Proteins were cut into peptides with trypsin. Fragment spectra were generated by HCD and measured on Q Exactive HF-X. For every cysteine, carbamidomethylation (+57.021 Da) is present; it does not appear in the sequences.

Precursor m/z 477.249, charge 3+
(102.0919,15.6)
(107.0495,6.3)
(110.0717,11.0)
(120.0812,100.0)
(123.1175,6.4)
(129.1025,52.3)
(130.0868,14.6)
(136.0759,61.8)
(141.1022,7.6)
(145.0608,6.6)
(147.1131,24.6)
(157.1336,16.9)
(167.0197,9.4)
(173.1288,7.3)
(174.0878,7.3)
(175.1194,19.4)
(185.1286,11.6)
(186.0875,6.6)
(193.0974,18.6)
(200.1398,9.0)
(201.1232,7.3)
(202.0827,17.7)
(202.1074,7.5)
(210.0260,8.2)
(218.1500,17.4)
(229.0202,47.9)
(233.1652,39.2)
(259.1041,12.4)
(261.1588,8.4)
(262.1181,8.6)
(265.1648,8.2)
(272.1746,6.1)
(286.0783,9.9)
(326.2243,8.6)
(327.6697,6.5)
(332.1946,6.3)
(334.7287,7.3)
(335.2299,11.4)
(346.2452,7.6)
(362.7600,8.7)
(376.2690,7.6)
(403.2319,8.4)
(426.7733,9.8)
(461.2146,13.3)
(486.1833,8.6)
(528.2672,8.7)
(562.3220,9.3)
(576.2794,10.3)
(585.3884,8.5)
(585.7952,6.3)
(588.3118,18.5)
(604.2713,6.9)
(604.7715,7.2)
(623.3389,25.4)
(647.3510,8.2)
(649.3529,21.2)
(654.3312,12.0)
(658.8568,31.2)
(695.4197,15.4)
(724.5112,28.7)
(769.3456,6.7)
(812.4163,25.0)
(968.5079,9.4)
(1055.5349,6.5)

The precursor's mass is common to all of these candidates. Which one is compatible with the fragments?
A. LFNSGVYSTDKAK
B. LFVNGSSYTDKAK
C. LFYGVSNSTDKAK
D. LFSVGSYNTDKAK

The answer is LFNSGVYSTDKAK, option A.

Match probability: 99%
What each peak is: 147.1131 y1; 218.1500 y2; 346.2452 y3; 562.3220 y5; 649.3529 y6; 812.4163 y7; 968.5079 y9; 1055.5349 y10; 528.2672 y10^2; 261.1588 b2; 129.1025 y1-H2O; 130.0868 y1-NH3; 200.1398 y2-H2O; 201.1232 y2-NH3; 233.1652 a2; 259.1041 int. NSG; 120.0812 Imm-F; 136.0759 Imm-Y